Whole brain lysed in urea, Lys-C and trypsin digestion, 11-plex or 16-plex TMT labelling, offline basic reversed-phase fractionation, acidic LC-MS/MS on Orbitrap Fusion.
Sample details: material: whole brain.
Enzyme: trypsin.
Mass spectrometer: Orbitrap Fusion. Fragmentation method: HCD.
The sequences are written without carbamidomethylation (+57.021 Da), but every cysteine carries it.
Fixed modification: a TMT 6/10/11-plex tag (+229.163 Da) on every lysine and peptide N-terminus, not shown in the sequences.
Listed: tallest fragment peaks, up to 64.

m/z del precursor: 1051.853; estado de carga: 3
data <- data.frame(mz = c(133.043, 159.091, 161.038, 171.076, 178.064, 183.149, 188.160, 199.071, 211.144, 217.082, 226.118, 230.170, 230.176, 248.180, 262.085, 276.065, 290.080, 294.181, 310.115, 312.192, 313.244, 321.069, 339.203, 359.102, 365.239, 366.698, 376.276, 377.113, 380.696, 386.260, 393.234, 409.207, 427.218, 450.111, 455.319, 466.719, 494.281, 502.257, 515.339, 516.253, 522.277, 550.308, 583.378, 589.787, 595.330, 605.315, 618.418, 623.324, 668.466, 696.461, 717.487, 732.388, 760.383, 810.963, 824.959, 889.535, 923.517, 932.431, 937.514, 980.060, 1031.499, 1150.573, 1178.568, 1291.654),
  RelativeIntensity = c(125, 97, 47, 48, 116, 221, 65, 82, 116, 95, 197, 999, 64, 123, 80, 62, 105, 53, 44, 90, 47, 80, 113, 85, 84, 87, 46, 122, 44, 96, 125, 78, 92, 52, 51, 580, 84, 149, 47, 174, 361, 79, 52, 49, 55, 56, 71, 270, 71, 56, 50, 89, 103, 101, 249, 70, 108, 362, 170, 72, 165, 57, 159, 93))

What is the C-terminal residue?
It is serine (S).

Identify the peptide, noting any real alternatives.
YETHGDVFIKPQLWPLTDCCES
Certainty: 0.99

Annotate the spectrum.
133.043 imm C(cam) | 159.091 imm W | 183.149 int PL-CO | 211.144 int PL | 217.082 y2-H2O+ | 226.118 int PQ | 230.170 cleaved tag | 262.085 int CE-CO | 276.065 int DC | 290.080 int CE | 294.181 int PLT-H2O | 310.115 int HGD | 312.192 int PLT | 321.069 int CC | 339.203 int PQL | 365.239 a1+ | 377.113 y3-H2O+ | 380.696 b4++ | 393.234 b1+ | 409.207 b5++ | 427.218 int PLTD | 450.111 int CCE | 455.319 int KP | 466.719 b6++ | 494.281 a2+ | 516.253 b7++ | 522.277 b2+ | 583.378 int KPQ | 589.787 b8++ | 595.330 a3+ | 605.315 b3-H2O+ | 618.418 int FIK | 623.324 b3+ | 696.461 int IKPQ | 717.487 int VFIK | 732.388 a4+ | 760.383 b4+ | 824.959 b10++ | 932.431 b6+ | 937.514 b12++ | 1031.499 b7+ | 1150.573 a8+ | 1178.568 b8+ | 1291.654 b9+

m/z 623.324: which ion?
mz=623.324; ion=b3+; description=the first 3 residues (YET), charge 1+

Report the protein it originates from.
C-reactive protein (Crp, P48199), residues 209 to 230.